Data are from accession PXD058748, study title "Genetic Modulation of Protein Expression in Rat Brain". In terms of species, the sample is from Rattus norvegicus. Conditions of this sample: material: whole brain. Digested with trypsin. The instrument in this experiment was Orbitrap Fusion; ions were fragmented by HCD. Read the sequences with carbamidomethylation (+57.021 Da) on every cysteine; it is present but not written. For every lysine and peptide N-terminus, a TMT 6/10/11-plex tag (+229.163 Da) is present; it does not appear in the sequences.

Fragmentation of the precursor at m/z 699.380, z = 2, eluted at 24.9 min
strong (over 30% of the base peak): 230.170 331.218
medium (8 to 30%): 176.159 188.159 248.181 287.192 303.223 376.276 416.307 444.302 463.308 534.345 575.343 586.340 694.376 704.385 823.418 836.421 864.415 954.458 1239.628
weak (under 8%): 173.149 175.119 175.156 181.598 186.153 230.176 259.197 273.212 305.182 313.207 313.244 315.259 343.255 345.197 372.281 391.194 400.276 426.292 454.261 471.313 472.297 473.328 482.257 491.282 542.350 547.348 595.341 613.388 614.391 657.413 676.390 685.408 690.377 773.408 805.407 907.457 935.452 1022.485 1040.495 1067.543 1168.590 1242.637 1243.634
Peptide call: TLMECASK
Certainty: almost certain, 99%
Mods: only the fixed ones | Chemical formula: C53[13C]8H106N12[15N]2O18S2 | Matched intensity: 64% | Source protein: tRNA methyltransferase 10 homolog C (Trmt10c, Q5U2R4) | Taxon: Rattus norvegicus | Order not fixed by the main ion series: none
Fragment ions: 230.170 intact tag, 303.223 a1, 331.218 b1, 376.276 y1, 416.307 a2, 426.292 b2-H2O, 444.302 b2, 463.308 y2, 534.345 y3, 547.348 a3, 575.343 b3, 676.390 a4, 690.377 precursor-H2O^2, 694.376 y4, 704.385 b4, 805.407 y5-H2O, 823.418 y5, 836.421 a5, 864.415 b5, 907.457 a6, 935.452 b6, 954.458 y6, 1022.485 b7, 1067.543 y7